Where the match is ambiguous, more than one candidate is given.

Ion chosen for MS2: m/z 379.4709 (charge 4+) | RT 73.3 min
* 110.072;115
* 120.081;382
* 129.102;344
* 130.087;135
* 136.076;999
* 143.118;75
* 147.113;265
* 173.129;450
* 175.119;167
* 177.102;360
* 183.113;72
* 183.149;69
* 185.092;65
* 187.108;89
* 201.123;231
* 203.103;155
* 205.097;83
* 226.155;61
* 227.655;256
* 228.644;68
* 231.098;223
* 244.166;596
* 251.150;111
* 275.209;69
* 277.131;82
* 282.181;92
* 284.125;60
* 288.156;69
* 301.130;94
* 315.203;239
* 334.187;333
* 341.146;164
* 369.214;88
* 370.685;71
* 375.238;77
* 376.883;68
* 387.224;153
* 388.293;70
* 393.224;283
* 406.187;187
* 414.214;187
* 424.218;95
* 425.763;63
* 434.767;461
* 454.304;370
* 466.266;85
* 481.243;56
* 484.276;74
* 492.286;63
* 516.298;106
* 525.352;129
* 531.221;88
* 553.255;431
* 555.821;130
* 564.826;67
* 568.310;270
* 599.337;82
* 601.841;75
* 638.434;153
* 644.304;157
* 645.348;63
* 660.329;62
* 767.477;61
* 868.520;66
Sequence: VTVSPYTEIHLKK, 99%
Modifications: none; Formula: C70H115N17O20; Calculated mass: 1513.8504 Da; Matched intensity: 44%; Bonds covered: 10 of 12; Observed mass: 1513.854 Da; Order not fixed by the main ion series: V1-T2, V3-S4
Identified fragments:
* 110.072;115 imm. H
* 120.081;382 none
* 129.102;344 y1-H2O
* 130.087;135 y1-NH3
* 136.076;999 imm. Y
* 143.118;75 none
* 147.113;265 y1
* 173.129;450 a2
* 175.119;167 none
* 177.102;360 none
* 183.113;72 b2-H2O
* 183.149;69 none
* 185.092;65 none
* 187.108;89 none
* 201.123;231 b2
* 203.103;155 none
* 205.097;83 none
* 226.155;61 none
* 227.655;256 none
* 228.644;68 none
* 231.098;223 none
* 244.166;596 none
* 251.150;111 none
* 275.209;69 y2
* 277.131;82 none
* 282.181;92 b3-H2O
* 284.125;60 none
* 288.156;69 internal TVS
* 301.130;94 none
* 315.203;239 none
* 334.187;333 none
* 341.146;164 none
* 369.214;88 b4-H2O
* 370.685;71 none
* 375.238;77 y6-H2O++
* 376.883;68 y9+++
* 387.224;153 b4
* 388.293;70 y3
* 393.224;283 none
* 406.187;187 none
* 414.214;187 none
* 424.218;95 none
* 425.763;63 y7-H2O++
* 434.767;461 y7++
* 454.304;370 none
* 466.266;85 b5-H2O
* 481.243;56 internal TEIH
* 484.276;74 b5
* 492.286;63 none
* 516.298;106 y8++
* 525.352;129 y4
* 531.221;88 none
* 553.255;431 none
* 555.821;130 y9-H2O++
* 564.826;67 y9++
* 568.310;270 none
* 599.337;82 y10-H2O++
* 601.841;75 none
* 638.434;153 y5
* 644.304;157 none
* 645.348;63 none
* 660.329;62 none
* 767.477;61 y6
* 868.520;66 y7

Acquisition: The sample was prepared from Homo sapiens. Conditions of this sample: material: glioblastoma cell line cells. Peptide fragmentation: HCD.